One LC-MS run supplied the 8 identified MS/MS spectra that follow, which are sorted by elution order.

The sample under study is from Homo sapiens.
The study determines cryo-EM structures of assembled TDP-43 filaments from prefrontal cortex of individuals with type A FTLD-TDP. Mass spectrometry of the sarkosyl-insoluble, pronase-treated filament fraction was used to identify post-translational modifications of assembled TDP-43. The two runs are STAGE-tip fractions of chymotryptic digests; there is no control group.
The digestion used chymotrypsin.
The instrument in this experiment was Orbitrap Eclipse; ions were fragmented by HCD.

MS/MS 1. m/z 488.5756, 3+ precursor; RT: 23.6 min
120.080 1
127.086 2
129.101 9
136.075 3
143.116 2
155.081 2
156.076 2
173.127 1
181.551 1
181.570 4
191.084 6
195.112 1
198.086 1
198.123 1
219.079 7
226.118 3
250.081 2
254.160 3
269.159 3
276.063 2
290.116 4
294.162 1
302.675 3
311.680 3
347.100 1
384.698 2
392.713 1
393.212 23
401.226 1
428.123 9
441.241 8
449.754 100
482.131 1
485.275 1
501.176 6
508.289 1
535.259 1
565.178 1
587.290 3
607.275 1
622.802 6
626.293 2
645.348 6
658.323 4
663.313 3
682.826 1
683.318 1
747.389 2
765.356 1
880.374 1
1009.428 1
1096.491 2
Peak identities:
  269.159 y2
  535.259 y4
  765.356 y6
  880.374 y7
  1009.428 y8
  682.826 y12²⁺
  129.101 a2
Best hit: VGGIKEDTEEHHL, strong, 90%
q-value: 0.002 | Residues the ladder does not order: G2-K5, T8-E9, E10-H11, H12-L13

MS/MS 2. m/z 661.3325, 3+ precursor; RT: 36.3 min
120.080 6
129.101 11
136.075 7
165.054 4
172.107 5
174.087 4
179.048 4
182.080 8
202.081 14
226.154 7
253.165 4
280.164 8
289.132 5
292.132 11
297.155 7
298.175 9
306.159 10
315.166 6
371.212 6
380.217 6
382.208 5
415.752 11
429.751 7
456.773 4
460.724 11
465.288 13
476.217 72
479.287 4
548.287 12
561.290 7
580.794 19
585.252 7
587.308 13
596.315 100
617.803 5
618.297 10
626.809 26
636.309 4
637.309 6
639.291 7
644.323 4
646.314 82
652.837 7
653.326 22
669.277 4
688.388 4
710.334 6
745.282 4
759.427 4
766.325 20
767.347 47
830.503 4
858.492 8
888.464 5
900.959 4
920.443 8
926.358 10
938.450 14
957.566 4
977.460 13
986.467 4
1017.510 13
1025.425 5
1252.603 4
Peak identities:
  182.080 y1
  669.277 y5
  766.325 y6
  926.358 y7
  1025.425 y8
  688.388 b6
  759.427 b7
  380.217 b7²⁺
  858.492 b8
  429.751 b8²⁺
  957.566 b9
  479.287 b9²⁺
  900.959 b16²⁺
  639.291 y11-NH3²⁺
  371.212 b7-H2O²⁺
  830.503 a8
  120.080 immonium F
  136.075 immonium Y
Best hit: AGFQRKAVVVC[+57.0215]PKDEDY, strong, 90%
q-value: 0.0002 | Residues the ladder does not order: A1-K6, K13-D16

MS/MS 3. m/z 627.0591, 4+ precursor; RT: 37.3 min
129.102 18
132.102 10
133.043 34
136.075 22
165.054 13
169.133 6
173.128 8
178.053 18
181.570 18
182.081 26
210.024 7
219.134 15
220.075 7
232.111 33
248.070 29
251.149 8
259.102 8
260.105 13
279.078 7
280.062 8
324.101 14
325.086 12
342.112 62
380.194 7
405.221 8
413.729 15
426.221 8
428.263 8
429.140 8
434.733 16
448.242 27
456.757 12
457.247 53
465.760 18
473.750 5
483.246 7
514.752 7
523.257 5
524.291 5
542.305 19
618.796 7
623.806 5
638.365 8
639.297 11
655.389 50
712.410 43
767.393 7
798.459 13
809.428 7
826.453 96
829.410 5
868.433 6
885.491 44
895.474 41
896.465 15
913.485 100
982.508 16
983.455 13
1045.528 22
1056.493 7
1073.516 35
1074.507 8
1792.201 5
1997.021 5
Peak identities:
  132.102 y1
  219.134 y2
  260.105 b2
  639.297 b5
  868.433 b7
  483.246 b8²⁺
  133.043 a1
  232.111 a2
Best hit: C[+57.0215]VLHEKTPVSEKVTKC[+57.0215]C[+57.0215]TESL, strong, 90%
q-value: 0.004 | Residues the ladder does not order: C1-V2, L3-E5, K6-T7, V9-E19
Further peaks fit a co-eluting peptide: TGIRNLGNSC[+57.0215]Y, 2+, precursor 627.80. Ions: y1 182.081, y2 342.112, b4 428.263, y3 429.140, b5 542.305, b6 655.389, b7 712.410, b8 826.453, b9 913.485, b10 1073.516

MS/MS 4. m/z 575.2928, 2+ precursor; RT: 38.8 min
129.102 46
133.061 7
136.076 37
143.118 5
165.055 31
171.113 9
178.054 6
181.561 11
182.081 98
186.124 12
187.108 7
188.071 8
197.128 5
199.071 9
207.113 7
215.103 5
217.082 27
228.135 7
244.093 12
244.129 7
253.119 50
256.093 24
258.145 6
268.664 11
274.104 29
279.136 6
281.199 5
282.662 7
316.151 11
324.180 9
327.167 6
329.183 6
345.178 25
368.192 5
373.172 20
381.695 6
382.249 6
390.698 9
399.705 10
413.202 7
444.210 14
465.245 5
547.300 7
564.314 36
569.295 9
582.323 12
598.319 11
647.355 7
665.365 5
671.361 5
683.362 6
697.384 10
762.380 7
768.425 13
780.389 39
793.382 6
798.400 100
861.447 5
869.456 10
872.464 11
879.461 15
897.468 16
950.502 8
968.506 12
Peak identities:
  182.081 y1
  253.119 y2
  329.183 b3
  582.323 b6
  798.400 b8
  399.705 b8²⁺
  897.468 b9
  968.506 b10
  368.192 b4-H2O
  465.245 b5-H2O
  564.314 b6-H2O
  282.662 b6-H2O²⁺
  665.365 b7-H2O
  780.389 b8-H2O
  390.698 b8-H2O²⁺
  879.461 b9-H2O
  950.502 b10-H2O
  143.118 int VA-CO
  171.113 int VA
  186.124 int KG
  187.108 int DV-CO
  197.128 int PV
  199.071 int TD-H2O
  215.103 int DV
  217.082 int TD
  316.151 int VTD
  413.202 int PVTD
  136.076 immonium Y
Best hit: EAKGPVTDVAY, very strong, 99%
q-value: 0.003 | Residues the ladder does not order: E1-K3, G4-V6, T7-D8

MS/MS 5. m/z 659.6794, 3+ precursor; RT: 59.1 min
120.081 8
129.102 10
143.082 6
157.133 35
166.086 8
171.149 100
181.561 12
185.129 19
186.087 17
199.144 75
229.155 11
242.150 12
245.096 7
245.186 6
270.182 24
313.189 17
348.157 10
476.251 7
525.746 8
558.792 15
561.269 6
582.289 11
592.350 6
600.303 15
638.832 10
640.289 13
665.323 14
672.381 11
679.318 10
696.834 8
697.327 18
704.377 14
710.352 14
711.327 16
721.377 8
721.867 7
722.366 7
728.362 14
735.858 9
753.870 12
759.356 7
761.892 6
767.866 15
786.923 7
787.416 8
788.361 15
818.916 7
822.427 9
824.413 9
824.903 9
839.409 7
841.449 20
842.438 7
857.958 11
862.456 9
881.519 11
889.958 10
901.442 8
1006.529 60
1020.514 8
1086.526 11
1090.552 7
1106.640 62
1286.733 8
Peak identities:
  245.186 y2
  881.519 y7
  1106.640 y9
  704.377 y12²⁺
  761.892 y13²⁺
  818.916 y14²⁺
  889.958 y16²⁺
  199.144 b2
  270.182 b3
  1286.733 y11-CH4SO
  672.381 y12-CH4SO²⁺
  171.149 a2
  242.150 int VAA
Best hit: VVAANDGPM[+15.9949]PQTREHLLL, strong, 90%
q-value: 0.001 | Residues the ladder does not order: G7-M9, P10-Q11, T12-L16

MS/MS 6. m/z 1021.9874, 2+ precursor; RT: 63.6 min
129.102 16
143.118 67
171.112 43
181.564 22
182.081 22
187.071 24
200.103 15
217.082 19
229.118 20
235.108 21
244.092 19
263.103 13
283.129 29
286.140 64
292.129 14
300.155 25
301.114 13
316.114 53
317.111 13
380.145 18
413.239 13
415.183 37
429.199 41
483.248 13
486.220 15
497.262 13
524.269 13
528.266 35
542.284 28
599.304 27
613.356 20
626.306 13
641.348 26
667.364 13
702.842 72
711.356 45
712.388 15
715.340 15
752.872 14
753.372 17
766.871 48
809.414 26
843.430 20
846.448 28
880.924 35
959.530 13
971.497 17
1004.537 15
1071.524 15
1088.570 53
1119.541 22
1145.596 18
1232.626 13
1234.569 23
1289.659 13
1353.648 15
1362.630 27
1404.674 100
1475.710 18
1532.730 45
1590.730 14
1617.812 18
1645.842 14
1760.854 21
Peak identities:
  182.081 y1
  283.129 y2
  171.112 b2
  286.140 b3
  846.448 b7
  959.530 b8
  1088.570 b9
  1145.596 b10
  1232.626 b11
  1289.659 b12
  1404.674 b13
  702.842 b13²⁺
  1532.730 b14
  766.871 b14²⁺
  1760.854 b16
  880.924 b16²⁺
  380.145 y3-H2O
  143.118 a2
  187.071 int EG
  217.082 int DT
  229.118 int ID
  235.108 int DF-CO
  244.092 int DQ
  263.103 int DF
  300.155 int IEG
  301.114 int GDQ
  317.111 int GSGD
Best hit: AVDFEKRIEGSGDQIDTY, very strong, 98%
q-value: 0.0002 | Residues the ladder does not order: A1-V2, F4-R7, I15-D16

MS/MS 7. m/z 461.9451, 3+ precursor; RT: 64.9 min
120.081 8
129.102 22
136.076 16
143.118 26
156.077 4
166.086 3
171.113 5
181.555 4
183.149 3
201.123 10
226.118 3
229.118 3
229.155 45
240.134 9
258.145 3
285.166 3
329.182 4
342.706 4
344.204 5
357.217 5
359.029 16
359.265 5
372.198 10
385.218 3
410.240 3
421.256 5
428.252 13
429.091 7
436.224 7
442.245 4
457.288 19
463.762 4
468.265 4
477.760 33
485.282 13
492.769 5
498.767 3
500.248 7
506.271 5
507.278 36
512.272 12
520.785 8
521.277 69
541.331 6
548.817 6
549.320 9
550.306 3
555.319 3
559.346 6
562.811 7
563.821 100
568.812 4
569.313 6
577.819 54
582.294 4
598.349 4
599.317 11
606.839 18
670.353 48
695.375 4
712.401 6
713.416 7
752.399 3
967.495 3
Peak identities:
  359.265 y3
  559.346 y5
  599.317 b5
  712.401 b6
  541.331 y5-H2O
  582.294 b5-NH3
  695.375 b6-NH3
  568.812 b10-NH3²⁺
Best hit: LNKQDLLAEKVL, strong, 90%
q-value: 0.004 | Residues the ladder does not order: L1-D5, A8-E9, K10-L12

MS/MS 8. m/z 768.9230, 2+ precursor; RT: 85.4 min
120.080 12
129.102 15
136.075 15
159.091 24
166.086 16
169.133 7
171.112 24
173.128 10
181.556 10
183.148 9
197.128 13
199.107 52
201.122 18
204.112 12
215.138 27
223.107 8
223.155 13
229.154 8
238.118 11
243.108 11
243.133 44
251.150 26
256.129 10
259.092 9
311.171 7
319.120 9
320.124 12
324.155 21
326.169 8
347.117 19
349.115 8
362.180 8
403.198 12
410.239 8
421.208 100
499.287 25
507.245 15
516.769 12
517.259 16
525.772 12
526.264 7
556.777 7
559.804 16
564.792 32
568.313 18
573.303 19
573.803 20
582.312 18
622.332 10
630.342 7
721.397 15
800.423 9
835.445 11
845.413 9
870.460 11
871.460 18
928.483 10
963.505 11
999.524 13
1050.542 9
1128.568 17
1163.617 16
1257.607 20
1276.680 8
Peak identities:
  251.150 b2
  622.332 b5
  721.397 b6
  835.445 b7
  963.505 b8
  1050.542 b9
  525.772 b9²⁺
  1163.617 b10
  582.312 b10²⁺
  1276.680 b11
  243.133 y2-H2O
  362.180 b3-H2O
  516.769 b9-H2O²⁺
  517.259 b9-NH3²⁺
  573.303 b10-H2O²⁺
  573.803 b10-NH3²⁺
  630.342 b11-NH3²⁺
  223.155 a2
Best hit: HLEKNVNQSLLEL, very strong, 99%
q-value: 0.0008 | Residues the ladder does not order: H1-L2, E3-N5, E12-L13